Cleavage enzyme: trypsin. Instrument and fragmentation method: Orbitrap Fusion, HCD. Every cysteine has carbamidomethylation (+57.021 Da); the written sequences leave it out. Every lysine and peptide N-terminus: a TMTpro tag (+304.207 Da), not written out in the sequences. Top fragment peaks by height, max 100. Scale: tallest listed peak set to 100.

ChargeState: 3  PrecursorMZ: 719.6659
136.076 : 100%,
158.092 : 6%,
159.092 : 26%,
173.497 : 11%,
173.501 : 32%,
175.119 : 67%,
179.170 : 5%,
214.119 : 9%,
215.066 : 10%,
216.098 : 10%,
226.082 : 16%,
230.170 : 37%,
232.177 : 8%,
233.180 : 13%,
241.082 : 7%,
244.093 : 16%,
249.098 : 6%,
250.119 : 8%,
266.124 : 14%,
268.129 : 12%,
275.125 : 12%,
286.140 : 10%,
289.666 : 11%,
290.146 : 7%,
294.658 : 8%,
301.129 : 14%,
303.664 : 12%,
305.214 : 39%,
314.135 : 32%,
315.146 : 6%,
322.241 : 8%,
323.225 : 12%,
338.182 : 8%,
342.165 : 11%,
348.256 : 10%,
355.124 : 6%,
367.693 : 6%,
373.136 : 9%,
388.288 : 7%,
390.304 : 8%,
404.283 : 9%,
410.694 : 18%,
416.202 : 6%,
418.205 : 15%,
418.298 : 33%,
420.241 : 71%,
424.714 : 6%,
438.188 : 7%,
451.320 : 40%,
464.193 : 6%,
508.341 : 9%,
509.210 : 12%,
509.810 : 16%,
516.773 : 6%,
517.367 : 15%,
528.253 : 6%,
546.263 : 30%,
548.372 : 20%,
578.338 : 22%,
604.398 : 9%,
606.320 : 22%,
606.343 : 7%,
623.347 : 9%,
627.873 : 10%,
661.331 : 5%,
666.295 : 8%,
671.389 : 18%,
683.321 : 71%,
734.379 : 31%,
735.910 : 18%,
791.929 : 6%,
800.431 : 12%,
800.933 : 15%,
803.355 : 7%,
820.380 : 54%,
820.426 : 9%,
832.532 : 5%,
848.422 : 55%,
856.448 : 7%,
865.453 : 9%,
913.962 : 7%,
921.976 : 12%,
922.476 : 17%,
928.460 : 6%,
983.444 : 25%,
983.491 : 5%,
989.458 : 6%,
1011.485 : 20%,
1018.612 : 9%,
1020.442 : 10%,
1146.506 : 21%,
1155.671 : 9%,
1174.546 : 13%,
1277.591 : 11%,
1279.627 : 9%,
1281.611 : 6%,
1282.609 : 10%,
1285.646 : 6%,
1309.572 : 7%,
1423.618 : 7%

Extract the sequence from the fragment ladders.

A precursor at m/z 719.6659 with charge 3+ means a neutral mass of 2155.976 Da.

y series, C-terminal residue first, counted from water plus a proton (19.018):
y1 175.119: +156.101 = R
y2 290.146: +115.027 = D
y3 418.205: +128.059 = Q
y4 546.263: +128.058 = Q
y5 683.321: +137.058 = H
y6 820.380: +137.059 = H
y7 983.444: +163.064 = Y
y8 1146.506: +163.062 = Y
y9 1309.572: +163.066 = Y
y10 1423.618: +114.046 = N
Remaining mass between the last y ion and MH+: 733.37 = a stretch of undetermined residues

Series: b; read from: N-terminus; start: a proton (1.007):
b1 420.241: +419.234 = D with the terminal +304.21
b2 606.320: +186.079 = W
b3 734.379: +128.059 = Q
b4 848.422: +114.043 = N
b5 1011.485: +163.063 = Y
b6 1174.546: +163.061 = Y

The peptide comes out as DWQNYYYHHQQDR, calculated mass 2155.978 Da.

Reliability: firm, 99%
Assigned peaks: y1 175.12 | y2 290.15 | y3 418.21 | y4 546.26 | y5 683.32 | y5++ 342.17 | y6 820.38 | y6++ 410.69 | y7 983.44 | y8 1146.51 | y9 1309.57 | y10 1423.62 | b1 420.24 | b2 606.32 | b3 734.38 | b4 848.42 | b5 1011.49 | b6 1174.55 | y1-NH3 158.09 | y4-H2O 528.25 | y5-NH3 666.30 | y6-NH3 803.36 | a4 820.43 | a5 983.49 | internal QD-CO 216.10 | internal QD 244.09 | internal HQ 266.12 | internal HH 275.13 | internal YH 301.13 | internal WQ 315.15 | internal YHH 438.19 | internal YYH 464.19 | internal HQQD 509.21 | imm. Y 136.08 | imm. W 159.09 | whole tag 305.21